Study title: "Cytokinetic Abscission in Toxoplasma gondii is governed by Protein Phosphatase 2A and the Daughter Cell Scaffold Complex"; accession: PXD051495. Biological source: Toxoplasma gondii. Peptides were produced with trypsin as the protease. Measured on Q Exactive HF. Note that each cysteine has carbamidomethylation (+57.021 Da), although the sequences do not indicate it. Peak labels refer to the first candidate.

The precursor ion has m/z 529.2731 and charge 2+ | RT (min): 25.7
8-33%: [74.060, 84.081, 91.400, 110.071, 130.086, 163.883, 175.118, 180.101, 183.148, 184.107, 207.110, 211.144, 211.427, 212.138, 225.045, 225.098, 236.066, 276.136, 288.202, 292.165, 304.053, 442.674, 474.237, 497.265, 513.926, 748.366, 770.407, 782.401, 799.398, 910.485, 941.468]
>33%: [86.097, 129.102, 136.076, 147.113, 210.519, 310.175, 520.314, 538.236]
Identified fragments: 147.113 y(1), 310.175 y(2), 520.314 y(4), 782.401 y(6), 276.136 b(2), 538.236 b(4), 748.366 b(6), 129.102 y(1)-18, 130.086 y(1)-17, 292.165 y(2)-18, 212.138 b(2)-64, 474.237 b(4)-64, 183.148 int PL-28, 211.144 int PL, 84.081 K-17 immonium, 86.097 L/I immonium, 136.076 Y immonium
Plausible peptides:
1) M[Oxidation]KFDPLYK (prob. 0.99)
Modifications: oxidation on M1 | Formula: C50H76N10O13S | Theoretical neutral mass: 1056.5314 Da | Precursor error: +0.2 ppm | Explained intensity: 63% | Protein: Cell division protein CDC48CY (CDC48CY, A0A125YX45) | Residues: 767-774 | Taxon: Toxoplasma gondii | Residues whose order the peaks leave open: M1-K2, F3-D4, P5-L6